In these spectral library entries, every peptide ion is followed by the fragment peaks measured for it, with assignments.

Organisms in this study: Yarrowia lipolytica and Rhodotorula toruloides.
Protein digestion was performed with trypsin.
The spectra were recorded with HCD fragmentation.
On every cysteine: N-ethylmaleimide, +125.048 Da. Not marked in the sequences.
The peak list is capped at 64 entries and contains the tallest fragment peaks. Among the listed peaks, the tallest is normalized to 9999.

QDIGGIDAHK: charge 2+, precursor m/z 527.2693
'110.070': 3974 (immonium H)
'129.102': 264 (y1-H2O)
'136.075': 668
'147.112': 579 (y1)
'156.076': 8450
'167.092': 366
'178.323': 337
'181.060': 282
'195.087': 733
'198.086': 333
'209.104': 237 (int(AH))
'213.075': 223
'213.097': 4482
'216.097': 428 (a2)
'226.081': 920 (b2-H2O)
'227.065': 563 (b2-NH3)
'244.092': 2241 (b2)
'255.108': 418
'284.171': 702 (y2)
'312.155': 800
'326.181': 786
'339.166': 385 (b3-H2O)
'340.149': 570 (b3-NH3)
'349.184': 1299 (y7++)
'355.208': 1189 (y3)
'357.176': 889 (b3)
'384.151': 336
'397.171': 428 (b4-NH3)
'405.726': 981 (y8++)
'445.210': 259 (b9-H2O++)
'448.724': 233
'454.204': 685
'469.229': 2594
'503.740': 666
'509.257': 1366
'509.751': 349
'517.736': 983
'518.263': 9999 (p-H2O++)
'518.756': 7534 (p-NH3++)
'523.263': 232
'551.258': 311
'564.239': 703
'583.318': 498 (y5)
'640.341': 1583 (y6)
'679.352': 370 (y7-H2O)
'681.318': 681 (b7-H2O)
'697.223': 249
'697.361': 6530 (y7)
'699.310': 619
'727.303': 2034
'752.363': 560
'761.379': 268
'782.381': 628
'810.445': 2707 (y8)
'812.393': 2075
'840.387': 3369
'869.412': 986
'880.389': 283
'889.417': 252 (b9-H2O)
'890.391': 223 (b9-NH3)
'897.409': 8431
'907.434': 480
'915.419': 691
'925.471': 697 (y9)
Estimated confidence: 99%

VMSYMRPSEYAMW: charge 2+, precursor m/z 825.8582
'125.711': 909
'125.728': 724
'136.075': 1402 (immonium Y)
'159.091': 1800 (immonium W)
'162.780': 1009
'169.994': 910
'178.325': 4218
'188.070': 6884
'203.120': 3308 (a2)
'205.096': 5214 (y1)
'245.128': 1244
'336.137': 3213 (y2)
'397.790': 1106
'458.209': 1208
'486.202': 1289
'608.766': 1095
'655.605': 1147
'768.354': 1892 (b6)
'923.479': 1291
'1052.521': 4636
'1081.483': 3078 (b9)
'1085.455': 2074
'1216.516': 2646
'1244.544': 2614 (b10)
'1287.586': 4277 (a11)
'1315.580': 9999 (b11)
'1418.617': 3278 (a12)
'1420.602': 3112 (y11)
'1446.618': 6655 (b12)
Estimated confidence: 99%